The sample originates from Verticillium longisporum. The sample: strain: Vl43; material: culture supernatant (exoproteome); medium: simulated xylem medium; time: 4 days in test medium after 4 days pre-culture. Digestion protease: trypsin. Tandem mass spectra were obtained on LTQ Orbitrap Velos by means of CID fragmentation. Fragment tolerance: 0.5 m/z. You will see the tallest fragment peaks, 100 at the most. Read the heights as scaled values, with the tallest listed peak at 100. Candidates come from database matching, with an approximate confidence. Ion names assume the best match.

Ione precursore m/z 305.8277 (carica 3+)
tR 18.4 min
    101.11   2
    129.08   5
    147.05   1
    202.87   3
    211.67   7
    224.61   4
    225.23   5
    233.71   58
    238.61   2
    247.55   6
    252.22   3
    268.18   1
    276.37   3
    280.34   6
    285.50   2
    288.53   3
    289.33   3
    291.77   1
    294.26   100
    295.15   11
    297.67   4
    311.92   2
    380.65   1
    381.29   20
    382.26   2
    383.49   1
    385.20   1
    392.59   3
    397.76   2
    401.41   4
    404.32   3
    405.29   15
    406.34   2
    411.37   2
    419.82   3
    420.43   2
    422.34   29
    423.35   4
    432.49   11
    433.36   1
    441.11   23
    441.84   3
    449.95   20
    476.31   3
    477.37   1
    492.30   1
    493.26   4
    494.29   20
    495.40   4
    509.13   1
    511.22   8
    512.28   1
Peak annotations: 294.26 y2, 422.34 y3, 401.41 y6²⁺, 252.22 b2, 381.29 b3, 494.29 b4, 404.32 y3-H2O, 405.29 y3-NH3, 476.31 b4-H2O, 382.26 b3+i, 406.34 y3-NH3+i, 423.35 y3+i, 495.40 b4+i
Putative IDs:
1) NHELQFK (very high)
Mass error: +0.3 ppm; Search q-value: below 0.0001; Precursor neutral mass: 914.461 Da